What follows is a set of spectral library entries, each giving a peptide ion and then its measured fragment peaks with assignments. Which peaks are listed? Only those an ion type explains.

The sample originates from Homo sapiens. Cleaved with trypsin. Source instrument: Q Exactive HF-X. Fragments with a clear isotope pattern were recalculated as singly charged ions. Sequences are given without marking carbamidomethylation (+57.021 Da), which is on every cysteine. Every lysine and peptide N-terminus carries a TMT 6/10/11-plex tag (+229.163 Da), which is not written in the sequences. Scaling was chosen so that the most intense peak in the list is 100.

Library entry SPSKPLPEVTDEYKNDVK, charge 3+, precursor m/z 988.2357
[230.171]=45 = whole tag
[289.208]=6 = a1
[317.203]=14 = b1
[376.276]=12 = y1
[475.345]=22 = y2
[542.351]=3 = internal PSK
[590.372]=3 = y3
[704.416]=5 = y4
[752.489]=3 = internal PSKPL
[830.552]=6 = a4
[858.547]=15 = b4
[1040.689]=8 = a6
[1061.673]=5 = y5
[1068.684]=14 = b6
[1224.737]=8 = y6
[1294.779]=8 = b8
[1335.768]=3 = y7-H2O
[1353.780]=16 = y7
[1468.807]=3 = y8
[1569.855]=4 = y9
[1609.924]=8 = b11
[1668.923]=4 = y10
[1895.021]=14 = y12
[2105.158]=10 = y14
[2471.348]=3 = b16-NH3
[2488.363]=24 = b16
[2587.415]=3 = b17
[2646.501]=20 = y17
[2962.698]=100 = precursor
Estimated probability: 99%